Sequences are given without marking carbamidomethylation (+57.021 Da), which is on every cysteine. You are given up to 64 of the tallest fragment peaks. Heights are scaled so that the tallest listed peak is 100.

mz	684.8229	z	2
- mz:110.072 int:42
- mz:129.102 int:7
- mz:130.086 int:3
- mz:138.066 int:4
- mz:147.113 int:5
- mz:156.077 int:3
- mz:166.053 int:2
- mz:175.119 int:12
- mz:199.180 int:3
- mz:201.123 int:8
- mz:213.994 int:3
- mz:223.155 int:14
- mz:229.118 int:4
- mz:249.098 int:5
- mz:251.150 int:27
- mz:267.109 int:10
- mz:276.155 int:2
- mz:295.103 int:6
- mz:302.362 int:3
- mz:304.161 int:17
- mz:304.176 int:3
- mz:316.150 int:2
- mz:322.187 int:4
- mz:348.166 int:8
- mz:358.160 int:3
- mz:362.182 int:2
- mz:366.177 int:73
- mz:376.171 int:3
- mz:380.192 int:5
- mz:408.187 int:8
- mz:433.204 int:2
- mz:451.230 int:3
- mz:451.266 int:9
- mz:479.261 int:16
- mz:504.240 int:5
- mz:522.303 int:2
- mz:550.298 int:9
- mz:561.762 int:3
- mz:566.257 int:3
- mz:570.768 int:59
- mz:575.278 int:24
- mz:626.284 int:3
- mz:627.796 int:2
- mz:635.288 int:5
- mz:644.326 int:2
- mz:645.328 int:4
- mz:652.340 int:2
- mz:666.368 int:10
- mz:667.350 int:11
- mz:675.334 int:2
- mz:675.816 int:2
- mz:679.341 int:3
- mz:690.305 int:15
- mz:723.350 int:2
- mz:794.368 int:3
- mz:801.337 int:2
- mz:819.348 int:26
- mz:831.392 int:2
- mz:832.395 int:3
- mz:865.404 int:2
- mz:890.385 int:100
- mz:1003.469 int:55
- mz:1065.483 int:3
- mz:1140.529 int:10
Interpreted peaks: 175.119 y1 | 304.161 y2 | 433.204 y3 | 504.240 y4 | 575.278 y5 | 690.305 y6 | 819.348 y7 | 890.385 y8 | 1003.469 y9 | 1140.529 y10 | 570.768 y10++ | 635.288 y11++ | 229.118 b2 | 366.177 b3 | 479.261 b4 | 550.298 b5 | 679.341 b6 | 794.368 b7 | 865.404 b8 | 1065.483 b10 | 801.337 y7-H2O | 561.762 y10-H2O++ | 626.284 y11-H2O++ | 348.166 b3-H2O | 201.123 a2 | 451.266 a4 | 522.303 a5 | 675.816 parent-H2O++ | 223.155 internal-HL-CO | 249.098 internal-EH-H2O | 251.150 internal-HL | 267.109 internal-EH | 322.187 internal-HLA | 362.182 internal-EHL-H2O | 380.192 internal-EHL | 451.230 internal-EHLA | 110.072 immonium H
Interpretation: VEHLAEDAAEER (0.99)
Precursor mass error: -0.3 ppm
Share of listed intensity explained: 85%
Cleavages seen: 11 of 11
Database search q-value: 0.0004
Source protein: ATP-dependent protease ATPase subunit HslU (hslU, Q5ZXU0)
Position in protein: 119-130
Organism: Legionella pneumophila
Order not shown by the fragments: none

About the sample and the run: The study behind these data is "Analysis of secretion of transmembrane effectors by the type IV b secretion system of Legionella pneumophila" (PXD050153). Sampled organism(s): Legionella pneumophila. The sample was digested using trypsin. Acquisition details: instrument Q Exactive, fragmentation HCD.